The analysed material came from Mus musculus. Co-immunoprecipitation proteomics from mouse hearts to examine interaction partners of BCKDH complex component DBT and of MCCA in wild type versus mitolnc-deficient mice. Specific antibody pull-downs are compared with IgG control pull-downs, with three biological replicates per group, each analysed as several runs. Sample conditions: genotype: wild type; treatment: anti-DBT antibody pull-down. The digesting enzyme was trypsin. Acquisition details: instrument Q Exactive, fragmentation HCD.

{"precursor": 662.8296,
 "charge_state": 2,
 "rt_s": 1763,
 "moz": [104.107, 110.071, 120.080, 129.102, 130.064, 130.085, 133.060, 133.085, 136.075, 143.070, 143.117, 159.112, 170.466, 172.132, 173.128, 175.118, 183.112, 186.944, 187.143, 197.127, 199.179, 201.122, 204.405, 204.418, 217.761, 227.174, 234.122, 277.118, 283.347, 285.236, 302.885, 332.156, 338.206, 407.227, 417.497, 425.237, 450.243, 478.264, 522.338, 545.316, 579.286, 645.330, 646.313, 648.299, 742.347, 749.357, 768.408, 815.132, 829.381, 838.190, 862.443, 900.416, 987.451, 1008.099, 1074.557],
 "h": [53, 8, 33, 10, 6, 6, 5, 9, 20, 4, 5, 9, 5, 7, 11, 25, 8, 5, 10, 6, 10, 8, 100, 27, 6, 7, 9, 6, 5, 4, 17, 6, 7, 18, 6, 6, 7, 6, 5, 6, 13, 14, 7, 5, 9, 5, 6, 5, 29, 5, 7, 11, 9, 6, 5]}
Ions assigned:
- y1 +R, 175.118
- y3 +FQ, 450.243
- y4 +E, 579.286
- y5 +Y, 742.347
- y6 +S, 829.381
- y7 +A, 900.416
- y8 +S, 987.451
- b3 +[-17.0265]-QLL, 338.206
- b4 +S, 425.237
- b4-H2O, 407.227
- b5-H2O, 478.264
- a2, 197.127
- Imm-F, 120.080
- Imm-Y, 136.075
Candidates, best first: {"[-17.0265]-QLLSASYEFQR": 0.99}
Modified residues: cyclisation to pyroglutamate on the N-terminus
Chemical formula: C60H89N15O19
Calculated monoisotopic mass: 1323.6459 Da
Error: -1.0 ppm
Bond coverage: 7 of 10
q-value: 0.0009
Source protein: m-AAA protease-interacting protein 1, mitochondrial (Maip1, Q8BHE8)
Taxon: Mus musculus
Neutral mass: 1323.645 Da
Residues the ladder does not order: Q1-L3, F9-Q10